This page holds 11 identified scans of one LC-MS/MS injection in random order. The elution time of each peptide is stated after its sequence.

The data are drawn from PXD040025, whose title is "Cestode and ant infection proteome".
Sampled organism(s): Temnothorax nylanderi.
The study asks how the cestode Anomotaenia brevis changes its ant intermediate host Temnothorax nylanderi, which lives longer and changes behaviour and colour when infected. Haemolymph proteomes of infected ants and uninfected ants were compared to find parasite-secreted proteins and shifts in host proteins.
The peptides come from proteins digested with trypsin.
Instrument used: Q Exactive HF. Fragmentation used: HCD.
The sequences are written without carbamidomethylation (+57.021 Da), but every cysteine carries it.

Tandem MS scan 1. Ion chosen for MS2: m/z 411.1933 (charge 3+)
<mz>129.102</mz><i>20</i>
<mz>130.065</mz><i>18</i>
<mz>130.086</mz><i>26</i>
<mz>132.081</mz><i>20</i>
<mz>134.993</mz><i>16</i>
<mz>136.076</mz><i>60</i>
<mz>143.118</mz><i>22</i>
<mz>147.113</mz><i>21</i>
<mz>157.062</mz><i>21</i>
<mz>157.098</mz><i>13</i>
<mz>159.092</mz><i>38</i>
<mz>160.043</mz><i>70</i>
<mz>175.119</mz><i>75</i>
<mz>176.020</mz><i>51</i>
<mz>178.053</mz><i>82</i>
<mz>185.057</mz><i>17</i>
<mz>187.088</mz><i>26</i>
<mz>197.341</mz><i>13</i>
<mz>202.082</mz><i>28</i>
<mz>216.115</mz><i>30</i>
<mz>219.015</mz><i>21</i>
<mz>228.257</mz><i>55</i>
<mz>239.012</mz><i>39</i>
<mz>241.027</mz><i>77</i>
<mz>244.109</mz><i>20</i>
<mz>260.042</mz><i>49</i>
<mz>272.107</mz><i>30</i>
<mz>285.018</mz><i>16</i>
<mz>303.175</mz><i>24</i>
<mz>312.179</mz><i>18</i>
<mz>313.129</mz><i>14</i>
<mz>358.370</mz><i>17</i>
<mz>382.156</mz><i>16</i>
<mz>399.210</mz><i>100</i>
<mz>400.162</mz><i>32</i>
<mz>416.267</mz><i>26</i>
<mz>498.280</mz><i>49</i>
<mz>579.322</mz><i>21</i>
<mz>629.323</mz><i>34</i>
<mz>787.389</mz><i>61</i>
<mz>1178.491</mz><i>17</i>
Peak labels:
ion	m/z
y1 +R	175.119
y2 +H	312.179
y3 +S	399.210
y4 +V	498.280
y5 +M	629.323
y7 +GT	787.389
b2 +SN	202.082
b2-NH3	185.057
immonium W	159.092
ID: SNGWGTMVSHR
Estimated confidence: 0.99
Not ruled out: none close
Recorded at 41.3 min

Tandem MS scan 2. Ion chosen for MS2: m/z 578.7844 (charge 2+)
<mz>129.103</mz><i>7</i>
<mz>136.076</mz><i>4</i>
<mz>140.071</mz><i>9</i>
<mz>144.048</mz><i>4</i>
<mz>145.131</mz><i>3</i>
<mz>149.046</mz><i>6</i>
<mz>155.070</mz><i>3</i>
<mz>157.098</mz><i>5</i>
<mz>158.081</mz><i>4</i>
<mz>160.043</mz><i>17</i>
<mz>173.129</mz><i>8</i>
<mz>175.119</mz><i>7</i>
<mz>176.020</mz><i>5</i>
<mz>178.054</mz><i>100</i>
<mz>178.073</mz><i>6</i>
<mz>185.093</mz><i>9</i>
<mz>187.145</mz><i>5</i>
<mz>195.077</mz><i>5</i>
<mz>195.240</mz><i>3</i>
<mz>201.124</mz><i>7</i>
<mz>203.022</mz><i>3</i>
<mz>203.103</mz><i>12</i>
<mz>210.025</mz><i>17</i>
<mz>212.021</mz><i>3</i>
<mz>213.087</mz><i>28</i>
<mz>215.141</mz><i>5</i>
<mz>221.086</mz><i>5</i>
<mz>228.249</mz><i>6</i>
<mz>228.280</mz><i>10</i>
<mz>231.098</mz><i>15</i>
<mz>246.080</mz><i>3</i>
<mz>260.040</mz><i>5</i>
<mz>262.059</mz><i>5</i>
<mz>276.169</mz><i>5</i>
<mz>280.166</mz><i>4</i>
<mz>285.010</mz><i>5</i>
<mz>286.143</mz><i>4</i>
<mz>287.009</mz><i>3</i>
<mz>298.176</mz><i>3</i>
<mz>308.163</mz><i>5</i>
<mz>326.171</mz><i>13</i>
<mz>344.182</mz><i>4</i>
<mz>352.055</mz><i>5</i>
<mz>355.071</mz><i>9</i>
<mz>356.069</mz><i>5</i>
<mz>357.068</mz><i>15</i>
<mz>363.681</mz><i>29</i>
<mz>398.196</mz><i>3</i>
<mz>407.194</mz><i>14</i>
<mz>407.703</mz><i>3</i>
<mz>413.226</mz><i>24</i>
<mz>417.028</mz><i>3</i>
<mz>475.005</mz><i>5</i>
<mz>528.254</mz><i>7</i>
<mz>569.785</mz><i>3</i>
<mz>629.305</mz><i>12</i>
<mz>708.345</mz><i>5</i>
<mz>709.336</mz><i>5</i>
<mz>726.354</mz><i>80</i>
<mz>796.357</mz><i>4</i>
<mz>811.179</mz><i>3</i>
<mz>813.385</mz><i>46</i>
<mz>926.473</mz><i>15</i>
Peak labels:
ion	m/z
y1 +R	175.119
y2 +T	276.169
y3 +H	413.226
y4 +D	528.254
y6 +PT	726.354
y6 2+	363.681
y7 +S	813.385
y7 2+	407.194
y8 +L	926.473
b2 +ET	231.098
b3 +L	344.182
y6-H2O	708.345
y7-NH3	796.357
y7-H2O 2+	398.196
b2-H2O	213.087
b3-H2O	326.171
a2	203.103
parent-H2O 2+	569.785
internal SP-CO	157.098
internal LS-CO	173.129
internal SP	185.093
internal TL-CO	187.145
internal LS	201.124
internal TL	215.141
internal LSP-H2O	280.166
internal SPT	286.143
internal LSP	298.176
ID: ETLSPTDHTR
Estimated confidence: 0.99
Not ruled out: none close
Recorded at 22.2 min

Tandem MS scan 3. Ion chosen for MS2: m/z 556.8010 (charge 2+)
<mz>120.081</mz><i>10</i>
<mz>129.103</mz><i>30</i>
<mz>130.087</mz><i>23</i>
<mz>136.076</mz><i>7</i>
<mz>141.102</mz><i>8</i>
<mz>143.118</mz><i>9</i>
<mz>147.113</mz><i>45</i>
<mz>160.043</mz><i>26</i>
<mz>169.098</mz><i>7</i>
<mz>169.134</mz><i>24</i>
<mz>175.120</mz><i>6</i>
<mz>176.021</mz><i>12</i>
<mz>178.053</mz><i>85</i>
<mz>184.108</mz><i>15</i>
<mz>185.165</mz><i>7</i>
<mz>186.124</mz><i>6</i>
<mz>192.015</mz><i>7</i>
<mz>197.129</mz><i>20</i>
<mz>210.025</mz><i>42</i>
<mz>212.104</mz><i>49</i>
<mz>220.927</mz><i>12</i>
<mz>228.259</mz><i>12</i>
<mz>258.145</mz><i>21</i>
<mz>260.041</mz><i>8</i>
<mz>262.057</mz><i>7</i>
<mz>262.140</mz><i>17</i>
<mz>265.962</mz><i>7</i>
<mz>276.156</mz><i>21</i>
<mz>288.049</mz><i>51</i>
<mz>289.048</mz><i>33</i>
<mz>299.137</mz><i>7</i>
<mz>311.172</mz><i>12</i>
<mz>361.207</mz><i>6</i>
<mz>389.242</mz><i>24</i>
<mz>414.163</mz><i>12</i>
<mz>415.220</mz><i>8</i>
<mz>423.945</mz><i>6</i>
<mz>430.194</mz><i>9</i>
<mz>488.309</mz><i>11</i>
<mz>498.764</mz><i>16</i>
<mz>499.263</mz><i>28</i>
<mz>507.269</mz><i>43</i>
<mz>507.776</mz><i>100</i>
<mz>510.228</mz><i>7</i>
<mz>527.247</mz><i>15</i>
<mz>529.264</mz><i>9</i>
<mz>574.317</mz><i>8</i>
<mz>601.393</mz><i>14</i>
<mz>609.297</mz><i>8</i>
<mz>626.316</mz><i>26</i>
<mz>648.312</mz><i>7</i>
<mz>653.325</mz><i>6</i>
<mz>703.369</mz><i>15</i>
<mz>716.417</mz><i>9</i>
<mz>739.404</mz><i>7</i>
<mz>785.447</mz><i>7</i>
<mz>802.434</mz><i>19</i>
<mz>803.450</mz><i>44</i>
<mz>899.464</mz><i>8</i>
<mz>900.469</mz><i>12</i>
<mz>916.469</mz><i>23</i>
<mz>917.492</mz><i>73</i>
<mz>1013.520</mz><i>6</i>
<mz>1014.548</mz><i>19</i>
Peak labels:
ion	m/z
y1 +K	147.113
y2 +D	262.140
y3 +V	361.207
y5 +NV	574.317
y6 +E	703.369
y7 +V	802.434
y8 +N	916.469
y9 +P	1013.520
y9 2+	507.269
b2 +VP	197.129
b3 +N	311.172
b6 +VEN	653.325
y1-H2O	129.103
y1-NH3	130.087
y8-NH3	899.464
a2	169.134
ID: VPNVENVVDK
Estimated confidence: 0.99
Not ruled out: none close
Recorded at 53.3 min

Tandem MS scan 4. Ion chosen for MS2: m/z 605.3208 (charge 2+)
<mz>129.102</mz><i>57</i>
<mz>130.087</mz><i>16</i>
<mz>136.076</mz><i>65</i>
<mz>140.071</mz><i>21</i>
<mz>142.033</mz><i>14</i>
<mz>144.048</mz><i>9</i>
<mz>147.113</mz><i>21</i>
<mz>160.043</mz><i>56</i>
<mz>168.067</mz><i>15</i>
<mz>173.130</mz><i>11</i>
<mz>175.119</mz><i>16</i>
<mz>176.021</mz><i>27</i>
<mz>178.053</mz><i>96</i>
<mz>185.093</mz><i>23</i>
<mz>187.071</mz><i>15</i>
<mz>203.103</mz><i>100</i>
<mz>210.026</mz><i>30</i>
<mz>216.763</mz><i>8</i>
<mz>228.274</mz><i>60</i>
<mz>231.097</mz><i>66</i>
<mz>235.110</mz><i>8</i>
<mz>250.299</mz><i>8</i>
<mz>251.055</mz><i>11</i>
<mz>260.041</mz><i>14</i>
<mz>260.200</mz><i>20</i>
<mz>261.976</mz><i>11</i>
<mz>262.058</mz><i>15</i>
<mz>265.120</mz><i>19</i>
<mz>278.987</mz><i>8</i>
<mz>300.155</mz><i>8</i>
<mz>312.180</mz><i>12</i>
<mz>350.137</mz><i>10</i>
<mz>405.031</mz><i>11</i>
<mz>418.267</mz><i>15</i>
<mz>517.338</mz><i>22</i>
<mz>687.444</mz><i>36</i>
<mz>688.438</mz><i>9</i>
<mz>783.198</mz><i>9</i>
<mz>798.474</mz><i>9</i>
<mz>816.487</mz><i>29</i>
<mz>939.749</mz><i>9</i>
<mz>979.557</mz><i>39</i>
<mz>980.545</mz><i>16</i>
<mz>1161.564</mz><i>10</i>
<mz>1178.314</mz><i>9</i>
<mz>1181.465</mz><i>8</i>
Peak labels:
ion	m/z
y1 +K	147.113
y2 +L	260.200
y4 +SA	418.267
y5 +V	517.338
y7 +GL	687.444
y8 +E	816.487
y9 +Y	979.557
b2 +TE	231.097
y1-H2O	129.102
y1-NH3	130.087
y8-H2O	798.474
a2	203.103
internal EGL	300.155
internal YEG	350.137
immonium Y	136.076
ID: TEYEGLVSALK
Estimated confidence: 0.99
Not ruled out: none close
Recorded at 77.4 min

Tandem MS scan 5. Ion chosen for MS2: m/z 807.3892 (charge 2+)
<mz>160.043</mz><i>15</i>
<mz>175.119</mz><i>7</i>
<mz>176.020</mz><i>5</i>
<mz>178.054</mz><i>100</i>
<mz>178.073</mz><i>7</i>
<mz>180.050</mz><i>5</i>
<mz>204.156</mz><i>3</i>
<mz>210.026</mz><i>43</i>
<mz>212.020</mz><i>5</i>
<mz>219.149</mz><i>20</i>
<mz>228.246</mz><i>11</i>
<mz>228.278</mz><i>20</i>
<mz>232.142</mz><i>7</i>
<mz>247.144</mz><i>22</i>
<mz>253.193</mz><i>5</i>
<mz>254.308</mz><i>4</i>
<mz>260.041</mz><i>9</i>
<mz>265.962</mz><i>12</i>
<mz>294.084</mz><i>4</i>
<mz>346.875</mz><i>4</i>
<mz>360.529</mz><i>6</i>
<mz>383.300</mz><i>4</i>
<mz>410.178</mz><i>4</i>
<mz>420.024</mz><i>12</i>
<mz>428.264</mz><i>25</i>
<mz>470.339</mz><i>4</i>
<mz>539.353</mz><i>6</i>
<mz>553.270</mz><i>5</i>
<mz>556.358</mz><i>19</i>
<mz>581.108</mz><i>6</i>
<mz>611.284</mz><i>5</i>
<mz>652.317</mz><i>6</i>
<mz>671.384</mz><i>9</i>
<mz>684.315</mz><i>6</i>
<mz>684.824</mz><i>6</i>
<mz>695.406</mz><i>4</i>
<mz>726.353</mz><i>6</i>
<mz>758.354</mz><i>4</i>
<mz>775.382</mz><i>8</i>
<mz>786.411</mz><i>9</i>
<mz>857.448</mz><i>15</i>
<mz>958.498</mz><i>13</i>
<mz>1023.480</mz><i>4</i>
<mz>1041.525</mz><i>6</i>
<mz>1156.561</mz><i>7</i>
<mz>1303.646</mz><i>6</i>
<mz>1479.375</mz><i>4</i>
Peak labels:
ion	m/z
y1 +R	175.119
y2 +G	232.142
y4 +PV	428.264
y5 +K	556.358
y6 +D	671.384
y7 +D	786.411
y8 +A	857.448
y9 +T	958.498
y10 2+ +M(+15.99)	553.270
y12 2+ +FD	684.315
b2 +VF	247.144
y11-CH4SO	1156.561
y12-CH4SO 2+	652.317
a2	219.149
parent-CH4SO 2+	775.382
ID: VFFDM(+15.99)TADDKPVGR
Estimated confidence: 0.99
Not ruled out: none close
Recorded at 58.8 min

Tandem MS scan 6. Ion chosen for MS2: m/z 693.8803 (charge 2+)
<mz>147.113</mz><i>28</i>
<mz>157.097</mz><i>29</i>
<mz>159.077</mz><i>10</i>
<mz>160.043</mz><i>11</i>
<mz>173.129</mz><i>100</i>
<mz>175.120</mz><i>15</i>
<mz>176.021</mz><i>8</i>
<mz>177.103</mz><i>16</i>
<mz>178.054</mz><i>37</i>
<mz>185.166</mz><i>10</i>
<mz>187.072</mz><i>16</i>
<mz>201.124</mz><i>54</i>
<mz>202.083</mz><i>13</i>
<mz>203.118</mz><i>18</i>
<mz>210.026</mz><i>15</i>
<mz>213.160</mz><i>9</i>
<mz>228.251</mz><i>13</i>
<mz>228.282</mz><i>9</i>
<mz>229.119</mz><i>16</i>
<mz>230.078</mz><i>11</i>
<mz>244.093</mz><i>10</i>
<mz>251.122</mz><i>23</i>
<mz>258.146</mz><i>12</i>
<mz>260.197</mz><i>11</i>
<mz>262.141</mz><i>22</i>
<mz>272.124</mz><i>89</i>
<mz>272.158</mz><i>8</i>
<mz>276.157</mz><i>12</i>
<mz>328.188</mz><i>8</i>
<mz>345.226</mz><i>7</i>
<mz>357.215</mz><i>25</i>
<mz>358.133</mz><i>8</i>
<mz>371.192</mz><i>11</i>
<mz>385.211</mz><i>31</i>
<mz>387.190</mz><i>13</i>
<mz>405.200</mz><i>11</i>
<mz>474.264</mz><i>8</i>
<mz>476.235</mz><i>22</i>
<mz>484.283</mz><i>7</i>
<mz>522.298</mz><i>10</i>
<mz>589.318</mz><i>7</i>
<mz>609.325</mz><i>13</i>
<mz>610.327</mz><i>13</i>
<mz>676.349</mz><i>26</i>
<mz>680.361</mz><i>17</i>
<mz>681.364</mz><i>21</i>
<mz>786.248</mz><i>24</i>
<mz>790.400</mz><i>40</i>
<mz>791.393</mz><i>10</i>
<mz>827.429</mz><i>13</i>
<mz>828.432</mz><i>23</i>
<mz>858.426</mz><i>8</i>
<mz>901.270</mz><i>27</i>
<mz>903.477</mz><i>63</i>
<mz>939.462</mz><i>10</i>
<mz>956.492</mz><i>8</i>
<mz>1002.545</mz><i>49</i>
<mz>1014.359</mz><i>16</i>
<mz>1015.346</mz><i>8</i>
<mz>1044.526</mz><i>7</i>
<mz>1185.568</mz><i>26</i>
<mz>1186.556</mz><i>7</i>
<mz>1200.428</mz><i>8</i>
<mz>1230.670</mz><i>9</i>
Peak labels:
ion	m/z
y1 +K	147.113
y2 +E	276.157
y3 +E	405.200
y4 +A	476.235
y5 +L	589.318
y6 +S	676.349
y7 +N	790.400
y8 +L	903.477
y9 +V	1002.545
y11 +DI	1230.670
b2 +GV	157.097
b3 +D	272.124
b4 +I	385.211
b5 +V	484.283
y2-H2O	258.146
y3-H2O	387.190
a4	357.215
internal SLA	272.158
internal VDI	328.188
ID: GVDIVLNSLAEEK
Estimated confidence: 0.99
Not ruled out: none close
Recorded at 87.8 min

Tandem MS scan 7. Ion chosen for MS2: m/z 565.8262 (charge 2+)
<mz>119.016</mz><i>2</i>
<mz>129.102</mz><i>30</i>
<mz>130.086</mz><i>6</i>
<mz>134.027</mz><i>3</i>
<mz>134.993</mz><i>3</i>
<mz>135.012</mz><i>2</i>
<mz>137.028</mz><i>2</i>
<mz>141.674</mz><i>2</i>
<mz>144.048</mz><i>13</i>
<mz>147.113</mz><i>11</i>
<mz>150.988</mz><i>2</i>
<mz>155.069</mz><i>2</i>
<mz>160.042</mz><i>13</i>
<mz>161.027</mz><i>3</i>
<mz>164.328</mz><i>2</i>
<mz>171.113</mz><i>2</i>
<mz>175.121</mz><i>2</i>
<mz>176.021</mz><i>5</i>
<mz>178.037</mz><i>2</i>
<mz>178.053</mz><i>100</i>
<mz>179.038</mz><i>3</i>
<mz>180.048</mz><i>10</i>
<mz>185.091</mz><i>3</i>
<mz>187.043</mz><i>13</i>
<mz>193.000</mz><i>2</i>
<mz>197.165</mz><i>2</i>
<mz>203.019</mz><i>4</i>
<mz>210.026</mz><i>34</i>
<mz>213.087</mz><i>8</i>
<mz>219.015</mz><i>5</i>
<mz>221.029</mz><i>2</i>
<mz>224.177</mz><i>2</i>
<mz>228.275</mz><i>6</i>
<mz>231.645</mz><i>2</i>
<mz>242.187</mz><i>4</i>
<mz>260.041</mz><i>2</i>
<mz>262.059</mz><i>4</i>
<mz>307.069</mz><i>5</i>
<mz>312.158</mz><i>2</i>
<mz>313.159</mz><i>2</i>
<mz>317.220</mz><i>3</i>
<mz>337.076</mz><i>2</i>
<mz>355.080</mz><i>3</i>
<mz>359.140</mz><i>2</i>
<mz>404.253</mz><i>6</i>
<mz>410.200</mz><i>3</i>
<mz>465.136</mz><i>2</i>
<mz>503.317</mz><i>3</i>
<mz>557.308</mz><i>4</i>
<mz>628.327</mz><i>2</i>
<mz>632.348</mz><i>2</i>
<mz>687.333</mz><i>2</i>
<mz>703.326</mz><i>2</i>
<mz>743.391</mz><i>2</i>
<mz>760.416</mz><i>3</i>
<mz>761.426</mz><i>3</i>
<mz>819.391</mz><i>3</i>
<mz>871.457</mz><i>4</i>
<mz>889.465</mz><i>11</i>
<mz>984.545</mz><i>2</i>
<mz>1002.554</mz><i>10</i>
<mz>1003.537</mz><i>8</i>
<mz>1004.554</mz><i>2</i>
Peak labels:
ion	m/z
y1 +K	147.113
y3 +GL	317.220
y4 +S	404.253
y5 +V	503.317
y7 +QE	760.416
y8 +E	889.465
y9 +L	1002.554
b2 +KL	242.187
b5 +EQE	628.327
b8 +VSG	871.457
b9 +L	984.545
y1-H2O	129.102
y1-NH3	130.086
y7-NH3	743.391
b2-H2O	224.177
parent-NH3 2+	557.308
ID: KLEQEVSGLK
Estimated confidence: 0.99
Not ruled out: none close
Recorded at 34.1 min

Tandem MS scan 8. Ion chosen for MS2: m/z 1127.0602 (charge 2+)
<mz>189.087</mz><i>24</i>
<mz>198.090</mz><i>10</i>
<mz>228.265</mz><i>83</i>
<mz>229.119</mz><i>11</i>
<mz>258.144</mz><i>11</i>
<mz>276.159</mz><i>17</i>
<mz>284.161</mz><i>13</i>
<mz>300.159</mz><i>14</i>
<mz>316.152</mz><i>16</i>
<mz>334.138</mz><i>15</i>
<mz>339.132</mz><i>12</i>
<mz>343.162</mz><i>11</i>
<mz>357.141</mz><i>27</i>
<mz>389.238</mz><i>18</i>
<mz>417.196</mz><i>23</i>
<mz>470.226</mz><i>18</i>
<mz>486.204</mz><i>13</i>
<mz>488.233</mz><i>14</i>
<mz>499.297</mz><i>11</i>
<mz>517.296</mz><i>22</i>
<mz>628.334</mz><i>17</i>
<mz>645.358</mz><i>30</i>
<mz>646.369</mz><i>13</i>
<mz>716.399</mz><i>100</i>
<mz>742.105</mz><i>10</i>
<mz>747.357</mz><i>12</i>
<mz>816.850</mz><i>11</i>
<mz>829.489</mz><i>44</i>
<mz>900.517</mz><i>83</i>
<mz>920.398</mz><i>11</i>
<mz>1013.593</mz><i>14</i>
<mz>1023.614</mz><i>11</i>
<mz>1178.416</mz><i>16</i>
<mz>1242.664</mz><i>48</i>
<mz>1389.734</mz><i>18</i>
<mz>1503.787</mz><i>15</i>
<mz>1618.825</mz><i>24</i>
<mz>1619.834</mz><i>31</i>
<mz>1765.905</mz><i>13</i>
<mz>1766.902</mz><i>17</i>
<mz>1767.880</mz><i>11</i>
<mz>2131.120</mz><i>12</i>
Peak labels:
ion	m/z
y2 +EK	276.159
y3 +L	389.238
y4 +Q	517.296
y5 +Q	645.358
y6 +A	716.399
y7 +L	829.489
y8 +A	900.517
y9 +I	1013.593
y11 +DN	1242.664
y12 +F	1389.734
y13 +N	1503.787
y14 +D	1618.825
y15 +F	1765.905
b2 +TS	189.087
b4 +ID	417.196
b5 +A	488.233
y2-H2O	258.144
y4-H2O	499.297
y5-NH3	628.334
b3-H2O	284.161
b5-H2O	470.226
internal ID	229.119
internal SID	316.152
internal DAF	334.138
internal DNI	343.162
y14 isotope	1619.834
y15 isotope	1766.902
ID: TSIDAFDNFDNIALAQQLEK
Estimated confidence: 0.99
Not ruled out: none close
Recorded at 107.2 min

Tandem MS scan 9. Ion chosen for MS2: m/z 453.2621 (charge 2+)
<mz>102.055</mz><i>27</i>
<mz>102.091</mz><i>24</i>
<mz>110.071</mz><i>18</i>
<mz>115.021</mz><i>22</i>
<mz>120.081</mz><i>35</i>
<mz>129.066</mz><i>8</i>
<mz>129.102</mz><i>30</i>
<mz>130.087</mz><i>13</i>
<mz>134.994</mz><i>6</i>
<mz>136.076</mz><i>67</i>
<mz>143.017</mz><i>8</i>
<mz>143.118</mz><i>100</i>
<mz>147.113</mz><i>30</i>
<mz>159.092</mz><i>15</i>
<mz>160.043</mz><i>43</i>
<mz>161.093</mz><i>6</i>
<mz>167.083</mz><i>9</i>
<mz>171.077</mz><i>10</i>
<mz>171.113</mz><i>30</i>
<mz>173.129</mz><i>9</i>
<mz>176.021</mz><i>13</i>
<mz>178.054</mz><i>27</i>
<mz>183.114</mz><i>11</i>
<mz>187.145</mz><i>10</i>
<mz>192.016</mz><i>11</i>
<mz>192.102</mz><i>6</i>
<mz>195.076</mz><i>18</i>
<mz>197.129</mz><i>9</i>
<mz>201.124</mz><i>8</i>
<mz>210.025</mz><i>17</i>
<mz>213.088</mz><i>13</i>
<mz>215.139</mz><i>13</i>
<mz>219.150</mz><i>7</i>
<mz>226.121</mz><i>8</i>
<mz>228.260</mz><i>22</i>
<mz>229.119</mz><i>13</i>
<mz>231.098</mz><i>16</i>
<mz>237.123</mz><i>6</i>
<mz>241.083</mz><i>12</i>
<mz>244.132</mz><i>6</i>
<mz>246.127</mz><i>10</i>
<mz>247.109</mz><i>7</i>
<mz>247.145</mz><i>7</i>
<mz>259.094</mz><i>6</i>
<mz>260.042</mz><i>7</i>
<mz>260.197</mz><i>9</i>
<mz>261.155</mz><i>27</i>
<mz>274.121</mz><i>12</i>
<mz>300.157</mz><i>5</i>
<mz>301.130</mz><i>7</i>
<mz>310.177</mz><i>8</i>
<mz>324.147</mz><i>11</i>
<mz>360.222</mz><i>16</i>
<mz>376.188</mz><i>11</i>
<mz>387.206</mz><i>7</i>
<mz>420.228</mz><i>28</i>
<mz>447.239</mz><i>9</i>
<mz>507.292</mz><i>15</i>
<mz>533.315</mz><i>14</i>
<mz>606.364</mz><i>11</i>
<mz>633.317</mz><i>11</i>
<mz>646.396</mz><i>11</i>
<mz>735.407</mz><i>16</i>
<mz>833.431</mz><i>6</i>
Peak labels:
ion	m/z
y1 +K	147.113
y2 +N	261.155
y3 +V	360.222
y4 +F	507.292
y5 +V	606.364
y6 +E	735.407
b2 +GL	171.113
b3 +E	300.157
y1-H2O	129.102
y1-NH3	130.087
y2-NH3	244.132
a2	143.118
internal EVF	376.188
immonium E	102.055
immonium F	120.081
ID: GLEVFVNK
Estimated confidence: 0.90
Not ruled out: none close
Recorded at 65.4 min

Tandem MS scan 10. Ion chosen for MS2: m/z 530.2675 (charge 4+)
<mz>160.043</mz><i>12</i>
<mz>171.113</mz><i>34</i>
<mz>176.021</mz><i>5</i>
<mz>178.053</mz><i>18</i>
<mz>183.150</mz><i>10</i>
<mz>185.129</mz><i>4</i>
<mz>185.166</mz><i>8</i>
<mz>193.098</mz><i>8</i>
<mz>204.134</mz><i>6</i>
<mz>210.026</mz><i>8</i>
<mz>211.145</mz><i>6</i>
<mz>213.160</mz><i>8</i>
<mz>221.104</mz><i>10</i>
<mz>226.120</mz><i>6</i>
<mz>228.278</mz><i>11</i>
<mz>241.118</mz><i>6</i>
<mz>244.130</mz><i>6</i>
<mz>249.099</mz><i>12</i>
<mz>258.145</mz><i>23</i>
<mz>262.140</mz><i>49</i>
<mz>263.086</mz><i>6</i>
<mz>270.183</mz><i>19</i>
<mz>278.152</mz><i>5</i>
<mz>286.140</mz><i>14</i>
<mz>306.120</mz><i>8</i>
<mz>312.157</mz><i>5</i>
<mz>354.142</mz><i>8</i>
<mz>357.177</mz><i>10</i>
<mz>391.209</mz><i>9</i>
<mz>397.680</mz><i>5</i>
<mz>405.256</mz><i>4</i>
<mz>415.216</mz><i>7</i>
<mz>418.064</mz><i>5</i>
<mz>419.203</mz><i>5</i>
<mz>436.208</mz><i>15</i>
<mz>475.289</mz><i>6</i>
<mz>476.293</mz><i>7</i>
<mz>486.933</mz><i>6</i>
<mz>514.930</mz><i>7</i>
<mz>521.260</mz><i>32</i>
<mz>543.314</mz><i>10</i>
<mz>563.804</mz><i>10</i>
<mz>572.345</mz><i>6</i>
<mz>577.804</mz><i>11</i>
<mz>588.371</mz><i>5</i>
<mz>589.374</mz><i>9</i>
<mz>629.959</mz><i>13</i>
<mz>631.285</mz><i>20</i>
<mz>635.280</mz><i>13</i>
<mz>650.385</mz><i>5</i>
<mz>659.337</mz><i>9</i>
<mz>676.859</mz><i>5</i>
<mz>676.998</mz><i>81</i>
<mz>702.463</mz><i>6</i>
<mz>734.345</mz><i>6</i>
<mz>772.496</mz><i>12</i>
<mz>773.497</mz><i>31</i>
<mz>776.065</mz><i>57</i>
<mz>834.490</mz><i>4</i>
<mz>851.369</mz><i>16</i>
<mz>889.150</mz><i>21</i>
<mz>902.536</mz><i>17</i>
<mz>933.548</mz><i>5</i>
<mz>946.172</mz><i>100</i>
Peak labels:
ion	m/z
y5	631.285
y6 2+ +Y	397.680
y7 +G	851.369
b2 +(-17.03)-QH	249.099
b3 +G	306.120
b4 +I	419.203
b6 +TD	635.280
b7 +V	734.345
b8 2+ +H	436.208
b10 2+ +IG	521.260
b11 2+ +L	577.804
a2	221.104
a4	391.209
ID: (-17.03)-QHGITDVHIGLIGYAEHM(+15.99)K
Estimated confidence: 0.98
Not ruled out: none close
Recorded at 81.0 min

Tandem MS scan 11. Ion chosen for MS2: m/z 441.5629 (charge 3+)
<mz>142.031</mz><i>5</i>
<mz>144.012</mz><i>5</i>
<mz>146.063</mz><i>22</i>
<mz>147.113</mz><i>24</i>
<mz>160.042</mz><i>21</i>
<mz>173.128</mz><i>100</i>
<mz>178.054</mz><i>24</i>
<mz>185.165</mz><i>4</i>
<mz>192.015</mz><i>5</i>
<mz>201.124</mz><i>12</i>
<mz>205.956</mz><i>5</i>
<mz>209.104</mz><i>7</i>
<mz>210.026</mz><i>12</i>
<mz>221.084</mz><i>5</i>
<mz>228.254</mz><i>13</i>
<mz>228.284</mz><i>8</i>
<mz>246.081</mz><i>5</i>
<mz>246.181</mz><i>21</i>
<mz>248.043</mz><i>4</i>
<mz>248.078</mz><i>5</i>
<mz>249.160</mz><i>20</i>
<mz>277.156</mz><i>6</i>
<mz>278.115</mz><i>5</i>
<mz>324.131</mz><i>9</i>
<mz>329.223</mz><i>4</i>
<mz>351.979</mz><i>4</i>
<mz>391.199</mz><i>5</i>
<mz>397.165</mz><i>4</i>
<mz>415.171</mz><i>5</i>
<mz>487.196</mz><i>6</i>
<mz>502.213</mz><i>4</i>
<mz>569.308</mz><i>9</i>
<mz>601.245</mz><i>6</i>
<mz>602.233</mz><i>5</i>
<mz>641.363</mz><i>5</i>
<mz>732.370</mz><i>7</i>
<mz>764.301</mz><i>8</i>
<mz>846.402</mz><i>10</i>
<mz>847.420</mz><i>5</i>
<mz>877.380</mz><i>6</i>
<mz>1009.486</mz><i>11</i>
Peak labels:
ion	m/z
y1 +K	147.113
y2 +V	246.181
y5 +HAD	569.308
y6 +Y	732.370
y7 +N	846.402
y8 +Y	1009.486
b2 +TV	201.124
a2	173.128
internal HA	209.104
internal IY-CO	249.160
internal IY	277.156
internal YN	278.115
internal HAD	324.131
internal IYN	391.199
internal NYH	415.171
internal YHAD	487.196
ID: TVIYNYHADVK
Estimated confidence: 0.99
Not ruled out: none close
Recorded at 45.2 min